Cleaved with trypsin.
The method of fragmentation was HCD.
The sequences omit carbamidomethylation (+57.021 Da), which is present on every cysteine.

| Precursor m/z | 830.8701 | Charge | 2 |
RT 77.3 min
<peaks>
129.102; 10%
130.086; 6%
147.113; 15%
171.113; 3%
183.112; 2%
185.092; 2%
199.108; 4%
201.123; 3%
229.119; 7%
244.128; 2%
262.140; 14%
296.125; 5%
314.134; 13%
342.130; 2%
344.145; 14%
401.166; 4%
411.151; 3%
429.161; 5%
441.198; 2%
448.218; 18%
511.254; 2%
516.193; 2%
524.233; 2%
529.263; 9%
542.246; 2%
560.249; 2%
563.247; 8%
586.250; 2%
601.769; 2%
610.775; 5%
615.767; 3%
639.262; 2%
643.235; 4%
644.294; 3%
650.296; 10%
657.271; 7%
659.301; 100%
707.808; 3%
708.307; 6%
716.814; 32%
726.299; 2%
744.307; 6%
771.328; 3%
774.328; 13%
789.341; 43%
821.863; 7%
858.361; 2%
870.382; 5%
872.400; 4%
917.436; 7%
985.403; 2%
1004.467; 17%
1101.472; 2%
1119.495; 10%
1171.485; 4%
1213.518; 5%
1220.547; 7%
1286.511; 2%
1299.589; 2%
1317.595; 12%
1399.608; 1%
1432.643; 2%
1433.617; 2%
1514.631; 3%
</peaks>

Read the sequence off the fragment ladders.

The precursor at m/z 830.8701, charge 2+, has a neutral mass of 1659.726 Da.

In the y series, reading runs from the C-terminus and begins at water plus a proton (19.018):
y1 147.113: +128.095 = K
y2 262.140: +115.027 = D
y3 448.218: +186.078 = W
y4 563.247: +115.029 = D
y6 789.341: +226.094 = a mass that would fit E + P
y7 917.436: +128.095 = K
y8 1004.467: +87.031 = S
y9 1119.495: +115.028 = D
y10 1220.547: +101.052 = T
y11 1317.595: +97.048 = P
The gap from the last y ion to the whole peptide (MH+) is 343.14, which corresponds to unidentified residues

b-ion series, N-terminus onward, starting at 1.007 (a proton):
b2 229.119: +228.112 = a mass that would fit D + L/I, or E + V, or M + P
b3 344.145: +115.026 = D
b4 441.198: +97.053 = P
b5 542.246: +101.048 = T
b6 657.271: +115.025 = D
b7 744.307: +87.036 = S
b8 872.400: +128.093 = K
b 1213.518: +341.118 = unidentified residues
b 1399.608: +186.090 = W
b 1514.631: +115.023 = D
Whole peptide (MH+, less water) minus the last b ion: 128.09 = K

Putting the steps together: <gap 228.112>DPTDSK<gap 226.094>DWDK. This is not a full sequence.

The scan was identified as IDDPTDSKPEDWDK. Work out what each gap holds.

ID weighs 228.111, for the gap of 228.112.
PE weighs 226.095, for the gap of 226.094.
Total: 1659.726 Da calculated, 1659.726 Da from the precursor.

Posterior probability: 99%
Fragment annotation:
  129.102 y1-H2O
  130.086 y1-NH3
  147.113 y1
  171.113 int. PT-CO
  199.108 int. PT
  201.123 a2
  229.119 b2
  244.128 y2-H2O
  262.140 y2
  296.125 int. DPT-H2O
  314.134 int. DPT
  342.130 int. PED
  344.145 b3
  401.166 int. PTDS
  429.161 int. DDPT
  441.198 b4
  448.218 y3
  524.233 b5-H2O
  529.263 int. PTDSK
  542.246 b5
  560.249 y9++
  563.247 y4
  601.769 y10-H2O++
  610.775 y10++
  639.262 b6-H2O
  643.235 int. PEDWD
  650.296 y11-H2O++
  657.271 b6
  659.301 y11++
  707.808 y12-H2O++
  708.307 y12-NH3++
  716.814 y12++
  726.299 b7-H2O
  744.307 b7
  771.328 y6-H2O
  774.328 y13++
  789.341 y6
  821.863 p-H2O++
  872.400 b8
  917.436 y7
  1004.467 y8
  1119.495 y9
  1213.518 b11
  1220.547 y10
  1299.589 y11-H2O
  1317.595 y11
  1399.608 b12
  1514.631 b13